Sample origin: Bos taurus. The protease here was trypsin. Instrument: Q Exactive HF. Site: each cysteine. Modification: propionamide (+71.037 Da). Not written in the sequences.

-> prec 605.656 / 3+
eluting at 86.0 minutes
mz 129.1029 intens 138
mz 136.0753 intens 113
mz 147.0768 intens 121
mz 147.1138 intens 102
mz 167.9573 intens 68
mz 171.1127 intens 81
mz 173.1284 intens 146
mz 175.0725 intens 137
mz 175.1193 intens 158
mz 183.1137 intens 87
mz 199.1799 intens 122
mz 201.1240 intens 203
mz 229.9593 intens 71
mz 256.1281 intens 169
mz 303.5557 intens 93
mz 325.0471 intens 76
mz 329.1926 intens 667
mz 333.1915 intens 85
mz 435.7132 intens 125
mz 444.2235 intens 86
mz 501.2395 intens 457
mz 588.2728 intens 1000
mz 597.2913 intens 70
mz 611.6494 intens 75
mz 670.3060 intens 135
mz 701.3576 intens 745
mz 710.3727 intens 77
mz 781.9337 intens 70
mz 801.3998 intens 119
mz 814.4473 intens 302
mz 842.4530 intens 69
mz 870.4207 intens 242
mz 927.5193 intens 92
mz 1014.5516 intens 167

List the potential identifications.
SSVAEDVISLLLSGDGPR - confident, 99%

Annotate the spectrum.
a(2) 147.08, int. VA 171.11, int. IS-CO 173.13, b(2) 175.07, y(1) 175.12, int. IS-H2O 183.11, int. IS 201.12, b(3)-H2O 256.13, y(3) 329.19, y(4) 444.22, y(5) 501.24, y(6) 588.27, b(7)-H2O 670.31, y(7) 701.36, b(8) 801.40, y(8) 814.45, b(9)-H2O 870.42, y(9) 927.52, y(10) 1014.55

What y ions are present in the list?
y1, y3, y4, y5, y6, y7, y8, y9 and y10.

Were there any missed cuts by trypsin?
The peptide contains none.

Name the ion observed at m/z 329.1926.
The peak at m/z 329.1926 comes from y(3), that is, the last 3 residues (GPR), charge 1+.

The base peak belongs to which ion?
Peak m/z 588.2728 -> y(6): the last 6 residues (SGDGPR), charge 1+.